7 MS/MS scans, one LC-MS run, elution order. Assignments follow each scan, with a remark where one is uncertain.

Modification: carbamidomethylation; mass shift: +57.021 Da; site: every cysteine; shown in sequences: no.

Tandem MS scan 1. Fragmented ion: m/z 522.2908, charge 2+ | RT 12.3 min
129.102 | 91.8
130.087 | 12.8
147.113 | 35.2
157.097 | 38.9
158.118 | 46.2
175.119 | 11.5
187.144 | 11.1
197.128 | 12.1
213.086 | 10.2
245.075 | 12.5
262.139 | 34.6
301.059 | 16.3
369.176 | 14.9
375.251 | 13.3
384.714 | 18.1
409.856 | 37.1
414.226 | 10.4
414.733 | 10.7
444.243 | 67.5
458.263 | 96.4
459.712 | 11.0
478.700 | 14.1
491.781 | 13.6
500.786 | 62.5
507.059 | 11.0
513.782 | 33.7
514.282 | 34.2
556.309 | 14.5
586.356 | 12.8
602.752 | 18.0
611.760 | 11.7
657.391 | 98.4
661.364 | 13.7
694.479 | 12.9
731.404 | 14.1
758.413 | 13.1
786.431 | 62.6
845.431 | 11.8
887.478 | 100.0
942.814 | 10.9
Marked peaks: y8 (887.478), y6 (657.391), y4 (458.263), a1 (129.102), y8²⁺ (444.243), y7 (786.431), b1 (157.097), y1 (147.113), y2 (262.139), prec-NH3²⁺ 13C (514.282), prec-NH3²⁺ (513.782), y7-H2O²⁺ (384.714), b3-H2O (369.176), y5 (586.356), y1-NH3 (130.087), int PV (197.128)
Best candidate: [+43.0058]-LTEAKPVDK - confident, 99%
Elemental formula: C45H78N12O16
Monoisotopic mass: 1042.5659 Da
Backbone bonds with an ion: 7 of 8

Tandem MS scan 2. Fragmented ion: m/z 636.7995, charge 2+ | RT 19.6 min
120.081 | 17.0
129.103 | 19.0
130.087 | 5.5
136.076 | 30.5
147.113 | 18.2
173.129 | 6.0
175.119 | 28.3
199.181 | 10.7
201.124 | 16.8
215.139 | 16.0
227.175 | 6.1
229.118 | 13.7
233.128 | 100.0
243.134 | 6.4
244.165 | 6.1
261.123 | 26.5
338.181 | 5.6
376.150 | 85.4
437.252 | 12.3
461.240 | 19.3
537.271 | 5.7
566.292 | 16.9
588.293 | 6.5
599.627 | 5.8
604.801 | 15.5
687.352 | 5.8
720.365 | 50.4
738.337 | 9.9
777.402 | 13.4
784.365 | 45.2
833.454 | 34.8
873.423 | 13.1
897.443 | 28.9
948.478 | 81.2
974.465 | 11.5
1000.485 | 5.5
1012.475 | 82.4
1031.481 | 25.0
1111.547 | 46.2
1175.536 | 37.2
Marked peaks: a2 (233.128), b3 (376.150), y8 (1012.475), y8-CH4SO (948.478), y6-CH4SO (720.365), y9-CH4SO (1111.547), y6 (784.365), y9 (1175.536), y7-CH4SO (833.454), Y immonium (136.076), y7 (897.443), y1 (175.119), b2 (261.123), y4 (566.292), int DI-CO (201.124), prec-CH4SO²⁺ (604.801), int DI (229.118), y3 (437.252), y2 (338.181)
Best candidate: PYDIM[+15.9949]AEVYR - confident, 99%
Elemental formula: C57H85N13O18S
Monoisotopic mass: 1271.5856 Da
Backbone bonds with an ion: 8 of 9

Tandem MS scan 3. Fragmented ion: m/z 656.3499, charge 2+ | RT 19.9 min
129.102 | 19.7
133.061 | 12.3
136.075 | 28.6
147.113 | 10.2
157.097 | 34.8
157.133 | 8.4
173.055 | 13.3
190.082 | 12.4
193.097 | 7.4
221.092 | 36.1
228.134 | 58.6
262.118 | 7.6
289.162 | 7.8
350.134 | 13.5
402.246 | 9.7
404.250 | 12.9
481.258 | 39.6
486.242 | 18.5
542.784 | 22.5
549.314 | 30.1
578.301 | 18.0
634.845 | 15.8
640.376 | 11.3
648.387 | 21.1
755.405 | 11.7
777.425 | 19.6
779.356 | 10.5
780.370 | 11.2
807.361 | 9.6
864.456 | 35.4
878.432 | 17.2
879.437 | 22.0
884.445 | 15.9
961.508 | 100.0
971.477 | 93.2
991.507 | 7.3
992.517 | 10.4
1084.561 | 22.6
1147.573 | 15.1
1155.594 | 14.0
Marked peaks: y9 (971.477), b2 (228.134), b1 (157.097), y10 (1084.561), y10²⁺ (542.784), a1 (129.102), y9²⁺ (486.242), y11²⁺ (578.301), y8 (884.445), b11-H2O (1147.573), y11 (1155.594), y4 (404.250), y7 (755.405), y6 (640.376), y1 (147.113)
Best candidate: [+43.0058]-LAISEDHVASVK - confident, 99%
Elemental formula: C56H94N16O20
Monoisotopic mass: 1310.6830 Da
Backbone bonds with an ion: 8 of 11

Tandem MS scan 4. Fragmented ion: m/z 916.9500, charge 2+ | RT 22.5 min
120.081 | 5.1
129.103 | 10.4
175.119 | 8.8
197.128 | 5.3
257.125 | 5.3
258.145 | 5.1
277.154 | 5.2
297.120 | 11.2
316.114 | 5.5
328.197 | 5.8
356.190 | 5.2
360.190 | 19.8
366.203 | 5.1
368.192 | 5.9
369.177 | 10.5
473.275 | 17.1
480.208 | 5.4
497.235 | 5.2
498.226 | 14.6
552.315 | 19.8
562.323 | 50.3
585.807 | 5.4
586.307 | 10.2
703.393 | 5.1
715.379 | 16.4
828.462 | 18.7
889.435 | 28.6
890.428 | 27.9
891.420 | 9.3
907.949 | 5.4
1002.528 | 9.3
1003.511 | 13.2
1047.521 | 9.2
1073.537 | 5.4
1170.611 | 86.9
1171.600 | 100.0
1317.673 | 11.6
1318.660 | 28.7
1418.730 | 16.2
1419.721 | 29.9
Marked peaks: y12 (1170.611), y9 (889.435), y14 (1418.730), b5-H2O (498.226), y13 (1317.673), y1-H2O (129.103), y10 (1002.528), y3-H2O (328.197), b3 (316.114), prec-H2O²⁺ (907.949), y11 (1073.537), y12²⁺ (585.807), F immonium (120.081), int GVT (258.145)
Best candidate: EQ[+0.9840]GVTFPAIGSQAAEQAK - tentative, 55% or EQGVTFPAIGSQ[+0.9840]AAEQAK - doubtful, 15% or EQGVTFPAIGSQAAEQAK picked at isotope +1 - doubtful, 15%

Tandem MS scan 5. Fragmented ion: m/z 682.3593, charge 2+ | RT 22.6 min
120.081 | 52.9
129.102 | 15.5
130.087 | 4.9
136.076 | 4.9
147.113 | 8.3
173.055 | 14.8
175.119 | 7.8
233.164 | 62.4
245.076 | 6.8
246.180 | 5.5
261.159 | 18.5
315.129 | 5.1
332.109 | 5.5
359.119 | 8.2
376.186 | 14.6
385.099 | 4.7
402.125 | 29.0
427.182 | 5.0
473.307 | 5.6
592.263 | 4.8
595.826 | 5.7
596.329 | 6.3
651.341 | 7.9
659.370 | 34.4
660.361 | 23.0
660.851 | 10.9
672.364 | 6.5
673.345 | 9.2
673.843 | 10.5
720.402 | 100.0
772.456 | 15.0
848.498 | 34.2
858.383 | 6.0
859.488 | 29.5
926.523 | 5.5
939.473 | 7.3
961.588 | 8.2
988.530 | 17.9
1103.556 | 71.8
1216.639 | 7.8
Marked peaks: y10 (1103.556), a2 (233.164), F immonium (120.081), y6 (659.370), y8 (859.488), b2 (261.159), y9 (988.530), y1-H2O (129.102), y7 (772.456), b3 (376.186), prec-NH3²⁺ (673.843), y1 (147.113), y11 (1216.639), int DQ[+0.9840] (245.076), y4 (473.307), int DQ[+0.9840]S (332.109), y2 (246.180), int GEQ (315.129), y1-NH3 (130.087), b5 (592.263)
Best candidate: FLDQ[+0.9840]SLGEQVVK - confident, 99%
Elemental formula: C61H98N14O21
Monoisotopic mass: 1362.7031 Da
Backbone bonds with an ion: 9 of 11

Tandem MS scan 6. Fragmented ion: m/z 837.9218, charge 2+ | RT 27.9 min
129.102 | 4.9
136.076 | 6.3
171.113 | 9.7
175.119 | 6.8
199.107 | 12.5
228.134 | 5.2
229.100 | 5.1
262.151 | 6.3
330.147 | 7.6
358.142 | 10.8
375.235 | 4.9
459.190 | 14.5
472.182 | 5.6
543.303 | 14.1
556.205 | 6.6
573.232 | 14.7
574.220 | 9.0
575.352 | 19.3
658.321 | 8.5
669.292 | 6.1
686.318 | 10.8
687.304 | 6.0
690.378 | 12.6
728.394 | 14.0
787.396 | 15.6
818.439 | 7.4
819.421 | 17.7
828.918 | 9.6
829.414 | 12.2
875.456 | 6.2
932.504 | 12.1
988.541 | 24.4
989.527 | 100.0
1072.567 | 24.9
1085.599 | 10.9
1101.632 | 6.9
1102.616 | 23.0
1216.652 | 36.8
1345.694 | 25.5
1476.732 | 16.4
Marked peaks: y9 (989.527), y11 (1216.652), y12 (1345.694), y10 (1102.616), y5 (575.352), y7 (819.421), y13 (1476.732), y14²⁺ (787.396), b5 (573.232), b4 (459.190), y6 (690.378), b2 (199.107), prec-NH3²⁺ (829.414), y8 (932.504), int PME (358.142), b6 (686.318), a2 (171.113), prec-H2O²⁺ (828.918), a6 (658.321), b3 (330.147), y1 (175.119), b5-NH3 (556.205), y2 (262.151), b6-NH3 (669.292), int NI (228.134), int PM (229.100), y3 (375.235)
Best candidate: TPMENIGLQ[+0.9840]DSLLSR - confident, 99%
Elemental formula: C70H119N19O26S
Monoisotopic mass: 1673.8294 Da
Backbone bonds with an ion: 13 of 14

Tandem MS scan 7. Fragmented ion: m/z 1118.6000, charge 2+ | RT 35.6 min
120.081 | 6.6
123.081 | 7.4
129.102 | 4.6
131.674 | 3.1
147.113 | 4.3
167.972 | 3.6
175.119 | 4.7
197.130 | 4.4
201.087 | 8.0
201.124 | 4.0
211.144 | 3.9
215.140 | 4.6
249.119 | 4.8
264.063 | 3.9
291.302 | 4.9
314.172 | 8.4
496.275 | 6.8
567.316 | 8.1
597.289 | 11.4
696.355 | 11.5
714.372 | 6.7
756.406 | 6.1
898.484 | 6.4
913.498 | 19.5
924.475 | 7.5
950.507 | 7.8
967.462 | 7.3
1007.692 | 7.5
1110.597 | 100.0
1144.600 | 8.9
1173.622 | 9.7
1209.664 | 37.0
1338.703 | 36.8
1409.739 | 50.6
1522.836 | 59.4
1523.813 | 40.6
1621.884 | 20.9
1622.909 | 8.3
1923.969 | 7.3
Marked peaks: y9 (1110.597), y13 (1522.836), y12 (1409.739), y10 (1209.664), y11 (1338.703), y14 (1621.884), b7-H2O (696.355), b6-H2O (597.289), b3 (314.172), b2 (201.087), b7 (714.372), F immonium (120.081), b9 (898.484), y1 (175.119), int VP (197.130), int TV (201.124)
Best candidate: EALAQ[+0.9840]TVLAEVPTQLVSYFR - fairly confident, 90%
Elemental formula: C102H162N24O32
Monoisotopic mass: 2235.1787 Da
Backbone bonds with an ion: 9 of 19

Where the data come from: Biological source: Homo sapiens. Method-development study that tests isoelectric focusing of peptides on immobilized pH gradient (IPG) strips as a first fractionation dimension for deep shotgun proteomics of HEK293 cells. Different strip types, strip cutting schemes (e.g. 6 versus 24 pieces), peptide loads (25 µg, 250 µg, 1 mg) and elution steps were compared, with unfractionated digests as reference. The sample: run type: fraction series; strain: HEK293; material: cells; fraction: 07. Protease used: trypsin. The experiment used HCD for fragmentation.